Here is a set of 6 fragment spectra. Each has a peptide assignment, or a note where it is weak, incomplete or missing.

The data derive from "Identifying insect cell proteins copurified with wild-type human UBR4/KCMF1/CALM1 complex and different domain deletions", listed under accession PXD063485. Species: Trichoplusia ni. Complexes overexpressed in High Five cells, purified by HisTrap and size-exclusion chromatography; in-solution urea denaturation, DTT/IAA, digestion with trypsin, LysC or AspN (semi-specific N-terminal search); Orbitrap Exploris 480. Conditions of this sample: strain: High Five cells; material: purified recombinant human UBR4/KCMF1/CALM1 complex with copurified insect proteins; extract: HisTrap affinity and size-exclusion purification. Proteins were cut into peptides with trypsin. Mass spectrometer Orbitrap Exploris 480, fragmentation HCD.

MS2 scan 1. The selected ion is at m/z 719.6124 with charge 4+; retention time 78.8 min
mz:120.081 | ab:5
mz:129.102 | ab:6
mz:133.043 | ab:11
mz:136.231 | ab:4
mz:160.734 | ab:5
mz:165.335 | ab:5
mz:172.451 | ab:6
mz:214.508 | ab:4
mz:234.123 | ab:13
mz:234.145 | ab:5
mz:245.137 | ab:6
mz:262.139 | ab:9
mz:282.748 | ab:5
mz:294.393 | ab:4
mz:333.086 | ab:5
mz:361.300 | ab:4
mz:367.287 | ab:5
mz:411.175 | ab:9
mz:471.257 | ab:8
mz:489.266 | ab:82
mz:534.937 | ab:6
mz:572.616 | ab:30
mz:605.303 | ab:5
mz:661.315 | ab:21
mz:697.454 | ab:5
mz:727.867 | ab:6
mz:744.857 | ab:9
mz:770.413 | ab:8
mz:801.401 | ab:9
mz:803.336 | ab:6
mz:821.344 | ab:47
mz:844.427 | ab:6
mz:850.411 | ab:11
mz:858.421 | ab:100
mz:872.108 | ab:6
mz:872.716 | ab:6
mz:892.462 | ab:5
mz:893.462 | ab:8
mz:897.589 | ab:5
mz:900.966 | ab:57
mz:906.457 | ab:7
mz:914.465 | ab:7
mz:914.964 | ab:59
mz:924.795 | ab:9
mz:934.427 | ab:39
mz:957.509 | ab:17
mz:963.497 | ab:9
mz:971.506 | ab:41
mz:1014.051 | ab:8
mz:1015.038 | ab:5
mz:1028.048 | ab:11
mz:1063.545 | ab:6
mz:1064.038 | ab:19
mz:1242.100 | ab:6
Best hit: NFNAAGRTHFRSEINILLC(cam)GDPGTSK - probable, 90%
Precursor error: +0.3 ppm; Precursor neutral mass: 2874.420 Da; Order not fixed by the main ion series: N1-F2, N3-E13, G20-D21, P22-T24, S25-K26
Explained peaks: 120.081 immonium F; 129.102 y1-H2O+; 133.043 immonium C(cam); 234.123 a2+; 234.145 y2+; 245.137 y5++; 333.086 internal-C(cam)GD; 411.175 y8++; 471.257 y5-H2O+; 489.266 y5+; 572.616 b15+++; 661.315 y7+; 744.857 b13++; 801.401 b14++; 803.336 y8-H2O+; 821.344 y8+; 858.421 b15++; 872.108 y24+++; 906.457 b16-NH3++; 914.964 b16++; 934.427 y9+; 971.506 b17++; 1028.048 b18++; 1064.038 y19-H2O++

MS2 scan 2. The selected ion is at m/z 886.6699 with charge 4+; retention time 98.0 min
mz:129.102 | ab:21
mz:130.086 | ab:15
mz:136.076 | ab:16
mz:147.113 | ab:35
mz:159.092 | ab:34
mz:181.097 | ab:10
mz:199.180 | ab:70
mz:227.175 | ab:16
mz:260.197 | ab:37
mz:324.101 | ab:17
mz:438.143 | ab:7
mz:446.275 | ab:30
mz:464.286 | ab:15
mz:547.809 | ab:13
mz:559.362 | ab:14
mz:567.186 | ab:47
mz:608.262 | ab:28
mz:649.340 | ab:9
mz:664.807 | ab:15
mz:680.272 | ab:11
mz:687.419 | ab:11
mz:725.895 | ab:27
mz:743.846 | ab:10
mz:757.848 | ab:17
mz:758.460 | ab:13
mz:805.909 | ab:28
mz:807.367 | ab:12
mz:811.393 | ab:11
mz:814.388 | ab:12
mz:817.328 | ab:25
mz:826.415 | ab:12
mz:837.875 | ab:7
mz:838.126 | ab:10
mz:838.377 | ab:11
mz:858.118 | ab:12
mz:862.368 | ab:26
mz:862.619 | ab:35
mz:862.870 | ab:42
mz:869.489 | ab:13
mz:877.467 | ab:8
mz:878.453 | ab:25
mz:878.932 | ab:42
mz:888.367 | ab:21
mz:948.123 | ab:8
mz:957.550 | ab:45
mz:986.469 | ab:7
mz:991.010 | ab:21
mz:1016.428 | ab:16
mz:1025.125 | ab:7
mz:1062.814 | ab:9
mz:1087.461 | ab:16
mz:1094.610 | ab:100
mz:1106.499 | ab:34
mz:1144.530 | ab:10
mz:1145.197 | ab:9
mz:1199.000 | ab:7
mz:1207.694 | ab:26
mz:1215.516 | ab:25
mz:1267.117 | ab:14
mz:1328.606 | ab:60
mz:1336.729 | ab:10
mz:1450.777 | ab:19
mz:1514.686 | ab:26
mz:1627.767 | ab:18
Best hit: LIMDDDATHC(cam)DIYPQPTRHDLDQLTDGFLK - possible, 60%; none of these - possible, 40%
Precursor neutral mass: 3542.650 Da
Explained peaks: 129.102 y1-H2O+; 130.086 y1-NH3+; 136.076 immonium Y; 147.113 y1+; 199.180 a2+; 227.175 b2+; 260.197 y2+; 446.275 y4-H2O+; 464.286 y4+; 878.453 y15++; 991.010 y17++; 1062.814 y27+++; 1106.499 y28+++

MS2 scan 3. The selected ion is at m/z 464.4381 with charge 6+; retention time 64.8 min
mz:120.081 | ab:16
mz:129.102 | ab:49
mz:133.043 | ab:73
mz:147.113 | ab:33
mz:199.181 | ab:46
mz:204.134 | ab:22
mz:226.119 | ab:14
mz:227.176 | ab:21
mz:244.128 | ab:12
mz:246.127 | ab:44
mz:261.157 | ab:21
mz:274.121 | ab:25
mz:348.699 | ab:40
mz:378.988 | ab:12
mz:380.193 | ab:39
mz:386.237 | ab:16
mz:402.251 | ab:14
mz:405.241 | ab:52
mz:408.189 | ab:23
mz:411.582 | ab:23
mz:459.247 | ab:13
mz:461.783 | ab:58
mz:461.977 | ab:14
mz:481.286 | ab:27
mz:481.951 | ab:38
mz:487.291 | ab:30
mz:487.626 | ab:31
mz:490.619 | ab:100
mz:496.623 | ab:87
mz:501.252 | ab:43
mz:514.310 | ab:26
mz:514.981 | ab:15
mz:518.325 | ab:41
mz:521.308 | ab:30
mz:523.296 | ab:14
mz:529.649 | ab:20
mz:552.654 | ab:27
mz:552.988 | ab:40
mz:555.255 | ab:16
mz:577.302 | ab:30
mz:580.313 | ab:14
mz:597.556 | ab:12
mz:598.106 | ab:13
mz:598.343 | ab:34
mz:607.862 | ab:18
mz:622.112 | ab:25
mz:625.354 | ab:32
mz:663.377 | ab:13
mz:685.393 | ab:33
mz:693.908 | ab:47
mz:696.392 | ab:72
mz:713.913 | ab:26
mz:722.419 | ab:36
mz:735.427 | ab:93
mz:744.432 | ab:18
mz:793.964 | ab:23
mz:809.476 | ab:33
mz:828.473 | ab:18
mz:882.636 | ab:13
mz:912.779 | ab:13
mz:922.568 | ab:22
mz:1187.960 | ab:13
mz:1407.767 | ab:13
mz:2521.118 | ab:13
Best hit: HIRRTRPTLTPGTVC(cam)ILLAGRHAGK - probable, 90%
Precursor error: +1.0 ppm; Precursor neutral mass: 2780.585 Da; Order not fixed by the main ion series: H1-T10, P11-G12, G20-A23
Explained peaks: 129.102 y1-H2O+; 133.043 immonium C(cam); 147.113 y1+; 199.181 internal-IL-CO; 204.134 y2+; 227.176 internal-IL; 246.127 internal-C(cam)I-CO; 274.121 internal-C(cam)I; 348.699 y7++; 405.241 y8++; 411.582 b10+++; 461.783 y9++; 496.623 b13+++; 518.325 y10++; 529.649 b14+++; 598.343 y11++; 607.862 b10-H2O++; 625.354 y6+; 685.393 b12-NH3++; 693.908 b12++; 696.392 y7+; 735.427 b13-H2O++; 744.432 b13++; 793.964 b14++; 809.476 y8+; 922.568 y9+

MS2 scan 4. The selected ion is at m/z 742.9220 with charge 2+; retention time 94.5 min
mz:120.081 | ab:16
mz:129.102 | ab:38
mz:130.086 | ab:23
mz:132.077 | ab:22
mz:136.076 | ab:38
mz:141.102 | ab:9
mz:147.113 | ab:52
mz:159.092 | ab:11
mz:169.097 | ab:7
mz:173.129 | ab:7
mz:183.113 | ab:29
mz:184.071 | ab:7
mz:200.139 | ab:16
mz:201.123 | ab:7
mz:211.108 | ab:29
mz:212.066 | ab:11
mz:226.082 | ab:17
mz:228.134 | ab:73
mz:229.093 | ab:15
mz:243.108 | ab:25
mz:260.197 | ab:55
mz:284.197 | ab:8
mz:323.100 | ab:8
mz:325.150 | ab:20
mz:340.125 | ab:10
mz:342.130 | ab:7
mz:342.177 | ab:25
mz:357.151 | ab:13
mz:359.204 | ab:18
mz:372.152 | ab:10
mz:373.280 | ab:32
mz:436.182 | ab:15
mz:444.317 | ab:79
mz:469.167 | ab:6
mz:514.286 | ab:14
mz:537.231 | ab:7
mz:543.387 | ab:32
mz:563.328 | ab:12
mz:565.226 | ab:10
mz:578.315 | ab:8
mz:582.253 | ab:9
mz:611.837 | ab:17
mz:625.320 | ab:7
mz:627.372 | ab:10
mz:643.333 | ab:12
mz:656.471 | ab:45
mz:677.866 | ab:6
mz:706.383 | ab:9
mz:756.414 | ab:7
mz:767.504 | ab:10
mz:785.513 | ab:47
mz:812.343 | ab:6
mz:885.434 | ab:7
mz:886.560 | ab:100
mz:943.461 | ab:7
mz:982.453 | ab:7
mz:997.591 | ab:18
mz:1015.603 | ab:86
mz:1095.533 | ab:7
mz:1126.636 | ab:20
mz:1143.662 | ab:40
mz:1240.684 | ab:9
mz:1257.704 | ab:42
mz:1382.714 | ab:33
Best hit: LNNQETELVALLK - confident, 99%
Precursor error: +3.3 ppm; Precursor neutral mass: 1483.829 Da; Order not fixed by the main ion series: L1-N2
Explained peaks: 129.102 y1-H2O+; 130.086 y1-NH3+; 147.113 y1+; 200.139 a2+; 211.108 b2-NH3+; 228.134 b2+; 229.093 internal-NN; 243.108 internal-NQ; 260.197 y2+; 284.197 internal-LVA; 325.150 b3-NH3+; 342.177 b3+; 357.151 internal-NNQ; 372.152 internal-NQE; 373.280 y3+; 444.317 y4+; 543.387 y5+; 563.328 y10-H2O++; 582.253 b5-NH3+; 656.471 y6+; 677.866 y12-NH3++; 767.504 y7-H2O+; 785.513 y7+; 812.343 b7-NH3+; 886.560 y8+; 997.591 y9-H2O+; 1015.603 y9+; 1095.533 b10-NH3+; 1126.636 y10-NH3+; 1143.662 y10+; 1240.684 y11-NH3+; 1257.704 y11+

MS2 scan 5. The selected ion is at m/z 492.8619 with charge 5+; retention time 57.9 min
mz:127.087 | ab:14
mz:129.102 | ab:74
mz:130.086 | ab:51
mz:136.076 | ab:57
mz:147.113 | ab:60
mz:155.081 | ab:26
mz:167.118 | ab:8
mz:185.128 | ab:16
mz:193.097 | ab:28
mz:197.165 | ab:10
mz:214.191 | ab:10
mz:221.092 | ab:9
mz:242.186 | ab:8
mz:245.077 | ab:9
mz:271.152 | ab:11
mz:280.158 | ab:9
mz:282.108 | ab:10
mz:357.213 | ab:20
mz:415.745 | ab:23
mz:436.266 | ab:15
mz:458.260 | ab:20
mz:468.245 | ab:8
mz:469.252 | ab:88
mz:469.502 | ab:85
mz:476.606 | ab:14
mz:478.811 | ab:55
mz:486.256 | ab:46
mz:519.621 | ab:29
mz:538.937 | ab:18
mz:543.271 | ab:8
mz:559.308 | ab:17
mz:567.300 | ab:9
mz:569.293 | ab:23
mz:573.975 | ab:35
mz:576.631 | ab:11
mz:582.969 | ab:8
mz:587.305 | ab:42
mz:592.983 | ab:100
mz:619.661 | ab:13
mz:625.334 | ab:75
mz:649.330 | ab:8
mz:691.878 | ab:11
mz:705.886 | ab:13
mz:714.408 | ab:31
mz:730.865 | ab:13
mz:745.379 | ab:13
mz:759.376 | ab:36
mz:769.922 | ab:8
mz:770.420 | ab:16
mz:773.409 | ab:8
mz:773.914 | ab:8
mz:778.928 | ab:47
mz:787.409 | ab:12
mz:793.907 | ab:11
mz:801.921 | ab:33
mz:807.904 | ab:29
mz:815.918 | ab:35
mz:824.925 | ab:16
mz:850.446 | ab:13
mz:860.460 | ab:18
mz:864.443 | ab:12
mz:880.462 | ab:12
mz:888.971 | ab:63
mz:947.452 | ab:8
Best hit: KIDETPGYENVIRDSQRGAAIK - probable, 90%
Precursor error: -1.5 ppm; Precursor neutral mass: 2459.273 Da; Order not fixed by the main ion series: K1-I2, N10-D14, S15-I21
Explained peaks: 127.087 internal-PG-CO; 129.102 y1-H2O+; 130.086 y1-NH3+; 136.076 immonium Y; 147.113 y1+; 155.081 internal-PG; 185.128 internal-AI; 193.097 internal-GY-CO; 214.191 a2+; 221.092 internal-GY; 242.186 b2+; 245.077 internal-DE; 357.213 b3+; 415.745 y8++; 458.260 a4+; 468.245 b4-H2O+; 476.606 y13+++; 486.256 b4+; 519.621 y14+++; 559.308 a5+; 569.293 b5-H2O+; 573.975 y15+++; 587.305 b5+; 592.983 y16+++; 625.334 y17+++; 714.408 y13++; 769.922 y14-H2O++; 770.420 y14-NH3++; 778.928 y14++; 860.460 y15++; 880.462 y16-NH3++; 888.971 y16++

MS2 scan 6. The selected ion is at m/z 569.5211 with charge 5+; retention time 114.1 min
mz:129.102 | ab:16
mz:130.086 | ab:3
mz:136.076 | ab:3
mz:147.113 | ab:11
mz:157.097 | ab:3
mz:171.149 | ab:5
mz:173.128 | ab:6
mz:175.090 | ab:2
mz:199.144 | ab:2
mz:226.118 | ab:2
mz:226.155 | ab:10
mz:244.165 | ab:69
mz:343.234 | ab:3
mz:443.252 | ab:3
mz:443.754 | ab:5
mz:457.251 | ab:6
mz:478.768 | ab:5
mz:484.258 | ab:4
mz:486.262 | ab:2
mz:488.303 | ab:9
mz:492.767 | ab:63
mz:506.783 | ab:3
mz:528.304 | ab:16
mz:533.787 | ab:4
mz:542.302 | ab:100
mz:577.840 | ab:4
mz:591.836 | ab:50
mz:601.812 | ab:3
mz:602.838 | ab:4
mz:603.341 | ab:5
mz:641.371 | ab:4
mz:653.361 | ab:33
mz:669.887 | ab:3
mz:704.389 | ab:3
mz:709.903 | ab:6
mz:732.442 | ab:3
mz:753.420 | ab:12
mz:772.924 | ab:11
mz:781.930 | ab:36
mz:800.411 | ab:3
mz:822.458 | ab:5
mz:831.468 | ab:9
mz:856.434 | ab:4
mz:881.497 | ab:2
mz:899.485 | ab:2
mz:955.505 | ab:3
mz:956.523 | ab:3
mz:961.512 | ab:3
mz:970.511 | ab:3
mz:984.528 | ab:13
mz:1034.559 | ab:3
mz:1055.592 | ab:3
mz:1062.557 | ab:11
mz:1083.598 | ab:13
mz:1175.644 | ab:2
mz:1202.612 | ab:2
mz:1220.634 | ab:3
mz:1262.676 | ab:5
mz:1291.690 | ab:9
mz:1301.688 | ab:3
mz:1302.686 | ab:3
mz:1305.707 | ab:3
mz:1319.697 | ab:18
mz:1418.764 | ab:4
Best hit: KPTREGMIAVVVGSITNDVRLYTVPK - confident, 99%
Precursor error: -1.7 ppm; Precursor neutral mass: 2842.569 Da; Order not fixed by the main ion series: K1-P2, T3-M7, N17-D18, V19-T23
Explained peaks: 129.102 y1-H2O+; 130.086 y1-NH3+; 136.076 immonium Y; 147.113 y1+; 157.097 internal-VG; 171.149 internal-VV-CO; 199.144 internal-VV; 226.155 b2+; 244.165 y2+; 343.234 y3+; 457.251 b8++; 484.258 b9-NH3++; 488.303 y8++; 492.767 b9++; 533.787 b10-NH3++; 542.302 b10++; 591.836 b11++; 602.838 y10++; 603.341 y10++ M+1; 641.371 b12++; 653.361 y11++; 669.887 b13++; 704.389 b14-H2O++; 709.903 y12++; 753.420 y13++; 772.924 y14-H2O++; 781.930 y14++; 800.411 b7+; 822.458 y15-H2O++; 831.468 y15++; 984.528 b9+; 1083.598 b10+; 1305.707 y11+